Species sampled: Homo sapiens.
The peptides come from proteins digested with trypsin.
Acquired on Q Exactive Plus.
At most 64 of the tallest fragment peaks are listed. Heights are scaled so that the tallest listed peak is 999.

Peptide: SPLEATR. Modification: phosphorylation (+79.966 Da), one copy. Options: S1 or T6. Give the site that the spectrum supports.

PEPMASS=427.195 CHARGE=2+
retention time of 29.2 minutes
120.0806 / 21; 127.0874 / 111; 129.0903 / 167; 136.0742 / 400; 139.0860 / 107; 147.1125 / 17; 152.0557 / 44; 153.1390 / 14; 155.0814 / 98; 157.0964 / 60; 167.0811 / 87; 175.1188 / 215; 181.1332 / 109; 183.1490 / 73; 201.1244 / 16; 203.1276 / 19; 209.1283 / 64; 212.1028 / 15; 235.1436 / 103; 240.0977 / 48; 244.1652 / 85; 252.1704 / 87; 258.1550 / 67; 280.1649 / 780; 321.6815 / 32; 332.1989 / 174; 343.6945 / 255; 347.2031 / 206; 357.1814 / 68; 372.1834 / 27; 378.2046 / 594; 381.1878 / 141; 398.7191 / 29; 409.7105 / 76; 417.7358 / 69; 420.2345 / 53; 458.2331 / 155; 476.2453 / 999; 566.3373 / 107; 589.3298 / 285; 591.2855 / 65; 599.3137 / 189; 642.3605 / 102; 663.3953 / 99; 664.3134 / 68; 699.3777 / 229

Localization to S1 is in line with y6^2 at 343.6945, y4 at 476.2453 and y5 at 589.3298; localization to T6 is not. Result: site S1, S[+79.9663]PLEATR.

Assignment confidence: near certain
Fragment assignments:
175.12,y1
347.20,y3
476.25,y4
589.33,y5
343.69,y6^2
258.16,y2-H2O
458.23,y4-H2O
167.08,b2-H3PO4
280.16,b3-H3PO4
378.20,precursor-H3PO4^2